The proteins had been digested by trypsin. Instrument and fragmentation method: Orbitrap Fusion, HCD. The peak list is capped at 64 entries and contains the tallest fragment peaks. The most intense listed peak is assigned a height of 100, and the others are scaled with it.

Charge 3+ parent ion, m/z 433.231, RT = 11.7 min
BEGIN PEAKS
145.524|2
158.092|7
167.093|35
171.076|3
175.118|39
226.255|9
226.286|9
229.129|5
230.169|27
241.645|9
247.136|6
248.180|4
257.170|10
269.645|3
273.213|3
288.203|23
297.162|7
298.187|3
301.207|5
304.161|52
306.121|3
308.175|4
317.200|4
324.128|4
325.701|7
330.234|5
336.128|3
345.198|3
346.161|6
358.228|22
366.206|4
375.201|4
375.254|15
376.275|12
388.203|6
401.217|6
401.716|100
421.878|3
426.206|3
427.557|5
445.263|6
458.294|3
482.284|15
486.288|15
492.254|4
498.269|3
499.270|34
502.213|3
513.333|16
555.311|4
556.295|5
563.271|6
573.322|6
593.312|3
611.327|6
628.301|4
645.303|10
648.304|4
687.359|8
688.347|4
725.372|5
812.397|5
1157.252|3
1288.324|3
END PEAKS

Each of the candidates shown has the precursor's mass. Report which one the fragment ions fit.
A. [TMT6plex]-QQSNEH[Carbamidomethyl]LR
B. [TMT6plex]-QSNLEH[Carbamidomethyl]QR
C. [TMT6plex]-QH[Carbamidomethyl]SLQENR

The answer is A.

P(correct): 90%
Annotated peaks:
y1	175.118
intact tag	230.169
y2	288.203
b1	358.228
y3	482.284
b2	486.288
y3++	241.645
b4	687.359
y4-H2O++	297.162
y1-NH3	158.092
y4	611.327
b3	573.322
b3-NH3	556.295
y6	812.397
y5	725.372
precursor-NH3+++	427.557
a1	330.234
b3-H2O	555.311
y4-H2O	593.312
a2	458.294